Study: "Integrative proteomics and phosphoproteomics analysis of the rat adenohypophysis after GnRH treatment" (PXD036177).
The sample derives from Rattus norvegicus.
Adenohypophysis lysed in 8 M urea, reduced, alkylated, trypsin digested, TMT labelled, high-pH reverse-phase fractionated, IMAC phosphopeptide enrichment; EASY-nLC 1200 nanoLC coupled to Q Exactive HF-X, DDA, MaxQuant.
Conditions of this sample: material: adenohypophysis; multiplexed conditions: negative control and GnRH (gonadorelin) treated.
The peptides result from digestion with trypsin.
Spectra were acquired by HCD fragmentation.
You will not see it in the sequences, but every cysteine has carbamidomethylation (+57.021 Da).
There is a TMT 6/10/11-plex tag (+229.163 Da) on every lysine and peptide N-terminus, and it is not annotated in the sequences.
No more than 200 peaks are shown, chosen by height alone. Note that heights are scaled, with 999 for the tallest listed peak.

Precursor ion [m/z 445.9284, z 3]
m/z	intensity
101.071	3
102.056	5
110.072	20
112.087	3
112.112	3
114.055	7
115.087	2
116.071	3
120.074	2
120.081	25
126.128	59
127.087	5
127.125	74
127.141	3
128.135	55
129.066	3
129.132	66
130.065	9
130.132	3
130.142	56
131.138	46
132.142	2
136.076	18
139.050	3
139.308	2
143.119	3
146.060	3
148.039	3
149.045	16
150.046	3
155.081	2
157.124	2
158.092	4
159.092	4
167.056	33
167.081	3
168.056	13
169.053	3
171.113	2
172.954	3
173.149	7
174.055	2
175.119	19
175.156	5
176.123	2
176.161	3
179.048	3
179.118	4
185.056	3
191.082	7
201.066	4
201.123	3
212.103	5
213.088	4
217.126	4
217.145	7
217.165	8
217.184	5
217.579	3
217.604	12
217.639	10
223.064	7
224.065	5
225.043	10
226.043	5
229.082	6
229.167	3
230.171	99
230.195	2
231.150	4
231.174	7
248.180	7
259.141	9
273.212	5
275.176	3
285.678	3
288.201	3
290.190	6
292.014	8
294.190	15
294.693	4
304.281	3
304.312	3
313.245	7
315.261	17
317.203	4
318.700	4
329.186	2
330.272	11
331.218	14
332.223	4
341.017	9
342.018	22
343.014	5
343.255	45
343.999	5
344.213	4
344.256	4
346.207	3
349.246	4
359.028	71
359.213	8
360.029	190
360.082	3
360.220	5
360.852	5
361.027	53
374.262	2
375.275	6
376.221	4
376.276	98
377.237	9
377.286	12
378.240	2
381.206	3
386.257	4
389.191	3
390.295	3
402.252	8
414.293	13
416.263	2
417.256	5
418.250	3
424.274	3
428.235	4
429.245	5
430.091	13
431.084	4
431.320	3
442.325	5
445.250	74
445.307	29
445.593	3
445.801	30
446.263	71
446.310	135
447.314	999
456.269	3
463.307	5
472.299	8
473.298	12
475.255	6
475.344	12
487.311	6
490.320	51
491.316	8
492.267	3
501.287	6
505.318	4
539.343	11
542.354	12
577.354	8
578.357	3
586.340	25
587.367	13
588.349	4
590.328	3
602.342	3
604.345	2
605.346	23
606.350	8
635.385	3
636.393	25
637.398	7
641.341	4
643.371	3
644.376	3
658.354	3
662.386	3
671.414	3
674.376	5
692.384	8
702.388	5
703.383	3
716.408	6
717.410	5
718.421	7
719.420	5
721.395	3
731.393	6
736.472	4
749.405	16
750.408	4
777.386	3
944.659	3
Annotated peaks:
376.276 → y1 +K
587.367 → y3 +PN
294.190 → y3^2
377.237 → b1 +F
490.320 → b2 +L
605.346 → b3 +D
692.384 → b4 +S
749.405 → b5 +G
473.298 → y2-NH3
285.678 → y3-NH3^2
674.376 → b4-H2O
731.393 → b5-H2O
349.246 → a1
577.354 → a3
120.081 → immonium F
230.171 → whole tag
126.128 → reporter ion
127.125 → reporter ion
128.135 → reporter ion
129.132 → reporter ion
130.132 → reporter ion
130.142 → reporter ion
131.138 → reporter ion
132.142 → reporter ion M+1
231.174 → whole tag M+1
294.693 → y3^2 M+1
378.240 → b1 M+1
578.357 → a3 M+1
606.350 → b3 M+1
750.408 → b5 M+1
Peptide: FLDSGPNK (confidence 0.95)
Modified residues: only the fixed ones
Calculated mass: 1334.7600 Da
Explained intensity: 23%
Protein's organism: Rattus norvegicus
Observed mass: 1334.763 Da
Residues the ladder does not order: P6-N7